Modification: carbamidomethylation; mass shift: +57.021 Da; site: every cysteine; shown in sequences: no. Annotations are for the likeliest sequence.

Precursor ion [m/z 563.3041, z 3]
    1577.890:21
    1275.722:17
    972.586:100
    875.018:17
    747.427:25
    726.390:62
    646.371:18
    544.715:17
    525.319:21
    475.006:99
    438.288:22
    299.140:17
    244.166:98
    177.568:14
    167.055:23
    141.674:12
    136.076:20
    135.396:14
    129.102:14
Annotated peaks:
y(1)-H2O	129.102
y(2)	244.166
b(4)	438.288
b(5)	525.319
y(6)	646.371
b(7)	726.390
y(7)	747.427
Possible peptides:
1. RLPASSNTNTTTSLPK: 90%
Modified residues: none
Chemical formula: C70H122N22O26
Error: +0.2 ppm
Intensity explained: 41%
Cleavages seen: 6 of 15
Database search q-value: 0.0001
Source protein: Protein phosphatase 1 regulatory subunit 12B isoform X1 (LOC113508672, A0A7E5X556)
Location: 681-696
Precursor neutral mass: 1686.890 Da
Residues whose order the peaks leave open: R1-A4, S6-N7, T8-N9, T11-L14, P15-K16

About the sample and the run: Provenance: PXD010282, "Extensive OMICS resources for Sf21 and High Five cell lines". Organisms in this study: Spodoptera frugiperda and Trichoplusia ni. The protein sample was treated with trypsin for digestion. Peaks come from MaxQuant's processed lists, in which most multiply charged fragments are given as 1+.